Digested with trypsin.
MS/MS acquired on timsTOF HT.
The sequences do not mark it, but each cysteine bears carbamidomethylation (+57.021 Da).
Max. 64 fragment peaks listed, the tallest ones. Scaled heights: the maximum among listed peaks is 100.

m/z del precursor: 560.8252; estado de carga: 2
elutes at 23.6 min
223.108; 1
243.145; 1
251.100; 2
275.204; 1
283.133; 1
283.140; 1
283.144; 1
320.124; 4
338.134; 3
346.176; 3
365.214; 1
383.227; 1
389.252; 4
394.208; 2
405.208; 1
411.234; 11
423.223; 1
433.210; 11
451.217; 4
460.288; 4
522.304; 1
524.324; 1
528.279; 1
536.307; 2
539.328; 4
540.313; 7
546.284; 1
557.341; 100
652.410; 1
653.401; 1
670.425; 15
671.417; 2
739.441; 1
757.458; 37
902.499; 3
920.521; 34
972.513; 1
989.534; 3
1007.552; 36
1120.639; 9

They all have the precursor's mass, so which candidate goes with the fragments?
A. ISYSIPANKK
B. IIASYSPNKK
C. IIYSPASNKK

A fits best.

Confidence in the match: 99%
Assigned peaks: {"275.20": "y2+", "389.25": "y3+", "460.29": "y4+", "557.34": "y5+", "670.43": "y6+", "757.46": "y7+", "920.52": "y8+", "1007.55": "y9+", "451.22": "b4+", "540.31": "y5-NH3+", "653.40": "y6-NH3+", "739.44": "y7-H2O+", "989.53": "y9-H2O+", "346.18": "b3-H2O+", "433.21": "b4-H2O+", "423.22": "a4+", "1120.64": "p+", "243.15": "int NK", "283.14": "int PAN", "320.12": "int SYS-H2O", "338.13": "int SYS", "411.23": "int PANK"}